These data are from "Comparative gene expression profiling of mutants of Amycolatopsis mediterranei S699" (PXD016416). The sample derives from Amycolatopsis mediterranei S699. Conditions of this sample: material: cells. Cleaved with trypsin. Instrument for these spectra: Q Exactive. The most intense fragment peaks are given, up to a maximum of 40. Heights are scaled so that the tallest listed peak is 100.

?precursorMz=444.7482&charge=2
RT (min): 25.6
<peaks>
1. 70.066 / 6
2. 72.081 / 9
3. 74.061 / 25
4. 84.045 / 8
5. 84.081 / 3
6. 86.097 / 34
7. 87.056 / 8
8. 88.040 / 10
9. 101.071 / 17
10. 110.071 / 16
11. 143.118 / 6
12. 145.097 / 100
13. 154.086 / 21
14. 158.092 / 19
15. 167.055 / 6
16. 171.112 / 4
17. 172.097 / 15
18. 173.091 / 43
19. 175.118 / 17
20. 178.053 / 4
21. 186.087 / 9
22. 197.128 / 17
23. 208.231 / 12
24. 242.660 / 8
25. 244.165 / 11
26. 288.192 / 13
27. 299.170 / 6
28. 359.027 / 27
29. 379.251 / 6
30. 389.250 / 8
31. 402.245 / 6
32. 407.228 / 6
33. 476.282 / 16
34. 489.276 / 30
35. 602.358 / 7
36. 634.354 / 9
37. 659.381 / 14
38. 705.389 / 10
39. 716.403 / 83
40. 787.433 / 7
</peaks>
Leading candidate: TAGGLSVQR - secure, 99%
PTMs: none; Chemical formula: C36H65N13O13; Intensity explained: 66%; Cleavages seen: 7 of 8; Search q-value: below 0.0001; Protein: Vitamin B12-dependent ribonucleotide reductase (RAM_12180, A0A9R0NUM4); Organism: Amycolatopsis mediterranei; Neutral mass: 887.482 Da; Stretches of unproven order: V7-Q8
Identified fragments: 72.081 imm. V; 74.061 a1; 84.045 imm. Q-NH3; 86.097 imm. L/I; 101.071 imm. Q; 143.118 int GL-CO; 145.097 a2; 158.092 y1-NH3; 171.112 int GL; 173.091 b2; 175.118 y1; 186.087 int AGG; 299.170 int AGGL; 402.245 y3; 489.276 y4; 602.358 y5; 659.381 y6; 716.403 y7; 787.433 y8